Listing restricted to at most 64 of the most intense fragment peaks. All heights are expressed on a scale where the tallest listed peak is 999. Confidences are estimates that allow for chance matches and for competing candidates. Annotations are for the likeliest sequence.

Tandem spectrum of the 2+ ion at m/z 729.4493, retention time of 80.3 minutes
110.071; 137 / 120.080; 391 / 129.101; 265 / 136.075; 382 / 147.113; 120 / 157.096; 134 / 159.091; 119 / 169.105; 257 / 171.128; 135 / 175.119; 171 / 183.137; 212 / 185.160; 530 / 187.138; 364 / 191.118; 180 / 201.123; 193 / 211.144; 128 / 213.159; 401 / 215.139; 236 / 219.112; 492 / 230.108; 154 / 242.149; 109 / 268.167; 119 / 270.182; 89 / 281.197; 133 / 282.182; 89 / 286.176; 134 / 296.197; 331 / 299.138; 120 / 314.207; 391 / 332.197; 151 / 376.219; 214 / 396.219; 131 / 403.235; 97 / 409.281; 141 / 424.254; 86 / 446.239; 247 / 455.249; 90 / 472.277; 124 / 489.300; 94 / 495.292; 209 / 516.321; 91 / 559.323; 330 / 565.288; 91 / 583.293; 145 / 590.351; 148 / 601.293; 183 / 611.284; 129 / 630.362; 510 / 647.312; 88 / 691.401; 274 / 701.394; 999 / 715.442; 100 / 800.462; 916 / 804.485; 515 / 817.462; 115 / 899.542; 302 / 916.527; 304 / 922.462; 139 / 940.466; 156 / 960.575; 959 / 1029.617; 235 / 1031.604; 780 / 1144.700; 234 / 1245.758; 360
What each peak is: 147.113 y1, 376.219 y3, 489.300 y4, 590.351 y5, 691.401 y6, 804.485 y7, 960.575 y9, 1031.604 y10, 1144.700 y11, 1245.758 y12, 213.159 b2, 314.207 b3, 129.101 y1-18, 472.277 y4-17, 296.197 b3-18, 409.281 b4-18, 242.149 internal LAG, 268.167 internal TLA-18, 270.182 internal GVL, 286.176 internal TLA
First choice: LVTLAGVLTTLTQK
Est. probability: 99%
Backbone bonds with an ion: 10 of 13
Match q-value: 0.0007
Order not shown by the fragments: L1-V2, G6-V7, T12-Q13
Apparently also in the isolation window: FAIPAINVTSSSTVVAALEAAR [z=3] - 175.119 y1, 219.112 b2, 332.197 b3, 446.239 y4, 559.323 y5, 701.394 y7, 800.462 y8

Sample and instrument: Protease used: trypsin.